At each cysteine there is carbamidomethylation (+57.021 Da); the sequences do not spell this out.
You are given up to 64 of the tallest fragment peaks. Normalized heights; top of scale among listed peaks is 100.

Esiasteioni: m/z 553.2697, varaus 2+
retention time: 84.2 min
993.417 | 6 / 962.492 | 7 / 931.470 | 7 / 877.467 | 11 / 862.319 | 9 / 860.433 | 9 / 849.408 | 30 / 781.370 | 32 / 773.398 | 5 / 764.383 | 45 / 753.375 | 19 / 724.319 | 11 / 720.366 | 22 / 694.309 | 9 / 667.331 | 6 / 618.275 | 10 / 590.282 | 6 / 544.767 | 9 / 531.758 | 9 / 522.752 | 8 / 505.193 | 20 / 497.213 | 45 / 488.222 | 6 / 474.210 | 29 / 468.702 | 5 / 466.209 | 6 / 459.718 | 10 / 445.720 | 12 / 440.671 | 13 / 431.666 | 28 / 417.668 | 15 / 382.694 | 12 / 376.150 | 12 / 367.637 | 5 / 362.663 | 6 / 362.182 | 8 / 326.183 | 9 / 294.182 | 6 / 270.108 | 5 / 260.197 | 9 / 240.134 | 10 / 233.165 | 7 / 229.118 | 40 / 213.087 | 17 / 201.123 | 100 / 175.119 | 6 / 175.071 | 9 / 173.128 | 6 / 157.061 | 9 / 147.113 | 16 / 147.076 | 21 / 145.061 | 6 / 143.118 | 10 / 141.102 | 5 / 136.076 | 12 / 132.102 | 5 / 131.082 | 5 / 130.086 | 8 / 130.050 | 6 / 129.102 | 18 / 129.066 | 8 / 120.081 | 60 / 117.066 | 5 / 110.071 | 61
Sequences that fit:
* SSASFNFAFK - 0.99
Mods: none
Formula: C52H72N12O15
Mass error: +0.8 ppm
Intensity explained: 17%
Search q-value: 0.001
Measured neutral mass: 1104.525 Da
Annotation: 147.113 -> y1, 294.182 -> y2, 773.398 -> y6, 860.433 -> y7, 931.470 -> y8, 175.071 -> b2, 129.102 -> y1-18, 130.086 -> y1-17, 157.061 -> b2-18, 147.076 -> a2, 120.081 -> Imm-F

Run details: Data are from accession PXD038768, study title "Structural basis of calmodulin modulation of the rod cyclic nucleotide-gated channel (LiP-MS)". The sample was obtained from Bos taurus. Protein cleavage by trypsin. Fragment spectra were generated by HCD and measured on Orbitrap Exploris 480.